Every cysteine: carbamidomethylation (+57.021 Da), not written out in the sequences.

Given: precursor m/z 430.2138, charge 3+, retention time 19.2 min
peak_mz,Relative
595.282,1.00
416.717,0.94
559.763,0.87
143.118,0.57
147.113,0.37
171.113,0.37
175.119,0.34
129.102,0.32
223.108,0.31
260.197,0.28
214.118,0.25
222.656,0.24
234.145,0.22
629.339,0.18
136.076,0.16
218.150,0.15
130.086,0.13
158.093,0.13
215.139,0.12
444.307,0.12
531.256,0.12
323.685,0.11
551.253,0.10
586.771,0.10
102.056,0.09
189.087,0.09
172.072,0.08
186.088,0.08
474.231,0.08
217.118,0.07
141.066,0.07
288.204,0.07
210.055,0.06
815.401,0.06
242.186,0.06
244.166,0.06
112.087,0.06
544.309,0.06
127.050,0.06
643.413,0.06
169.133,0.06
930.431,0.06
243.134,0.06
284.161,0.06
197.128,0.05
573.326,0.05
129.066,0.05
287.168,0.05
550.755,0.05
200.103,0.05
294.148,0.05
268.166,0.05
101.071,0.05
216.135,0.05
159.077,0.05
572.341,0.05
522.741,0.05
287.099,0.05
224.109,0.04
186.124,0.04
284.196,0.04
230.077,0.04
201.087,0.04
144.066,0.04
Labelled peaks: 175.119 y1 | 288.204 y2 | 444.307 y3 | 222.656 y3^2 | 323.685 y5^2 | 416.717 y7^2 | 474.231 y8^2 | 531.256 y9^2 | 559.763 y10^2 | 595.282 y11^2 | 171.113 b2 | 158.093 y1-17 | 629.339 y5-17 | 815.401 y7-17 | 930.431 y8-17 | 522.741 y9-17^2 | 550.755 y10-18^2 | 551.253 y10-17^2 | 586.771 y11-17^2 | 143.118 a2 | 101.071 AG-28 internal | 129.066 AG internal | 172.072 GN internal | 230.077 ND internal | 287.099 GND internal | 102.056 E immonium | 112.087 R-17 immonium
Potential peptides:
1. VAGNDGESDRLR (0.99)
Modified residues: none; Backbone bonds with an ion: 9 of 11; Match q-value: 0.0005; Protein match: MICOS complex subunit MIC19 (chch-3, Q21551); Protein positions: 45-56; Species: Caenorhabditis elegans; Neutral mass: 1287.620 Da; Order taken from the database: G6-E7, S8-D9

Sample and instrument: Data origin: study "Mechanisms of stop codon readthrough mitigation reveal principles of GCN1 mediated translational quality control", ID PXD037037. Species listed for the study: Caenorhabditis elegans and Homo sapiens. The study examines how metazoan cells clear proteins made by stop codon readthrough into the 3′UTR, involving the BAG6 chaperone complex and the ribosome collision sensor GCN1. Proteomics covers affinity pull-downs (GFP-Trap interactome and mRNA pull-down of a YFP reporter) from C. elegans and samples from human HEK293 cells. The digestion used trypsin. Precursors were fragmented using HCD; instrument: Q Exactive HF.